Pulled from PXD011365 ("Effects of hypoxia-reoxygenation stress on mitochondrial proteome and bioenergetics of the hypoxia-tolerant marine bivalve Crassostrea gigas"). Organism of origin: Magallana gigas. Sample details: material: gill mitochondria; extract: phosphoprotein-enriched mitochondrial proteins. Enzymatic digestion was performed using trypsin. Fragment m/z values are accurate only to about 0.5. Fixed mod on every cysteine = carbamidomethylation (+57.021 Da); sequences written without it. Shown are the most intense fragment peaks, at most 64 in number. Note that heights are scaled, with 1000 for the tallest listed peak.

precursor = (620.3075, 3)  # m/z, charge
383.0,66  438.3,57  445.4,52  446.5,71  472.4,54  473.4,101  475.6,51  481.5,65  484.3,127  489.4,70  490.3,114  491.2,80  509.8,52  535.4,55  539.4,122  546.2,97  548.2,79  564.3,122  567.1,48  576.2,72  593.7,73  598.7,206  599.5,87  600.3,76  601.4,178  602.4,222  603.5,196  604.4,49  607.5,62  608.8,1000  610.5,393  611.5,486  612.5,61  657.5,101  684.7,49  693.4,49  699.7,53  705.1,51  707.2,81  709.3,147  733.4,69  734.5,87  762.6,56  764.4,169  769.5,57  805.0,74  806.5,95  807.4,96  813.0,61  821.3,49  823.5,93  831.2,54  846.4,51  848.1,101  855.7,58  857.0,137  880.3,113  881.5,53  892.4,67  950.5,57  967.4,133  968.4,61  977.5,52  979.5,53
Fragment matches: y5 546.2 | y6 +Y 709.3 | y8 +GN 880.3 | y9 +S 967.4 | y9(2+) 484.3 | y10(2+) +Q 548.2 | b6 764.4 | b7 +Q 892.4 | b8 +S 979.5 | b8(2+) 490.3 | b11(2+) +GNY 657.5 | b14(2+) +QEA 821.3 | b15(2+) or y15-H2O(2+) 857.0 | y8 iso1 881.5 | y9 iso1 968.4
Rank 1: KFNNLFQSGNYQEAAK (prob. 99%)
PTMs: none | Chemical formula: C83H123N23O26 | Precursor mass error: -0.2 ppm | Matched intensity: 21% | Measured neutral mass: 1857.901 Da | Order not fixed by the main ion series: K1-F6, G9-N10, Q12-A14, A15-K16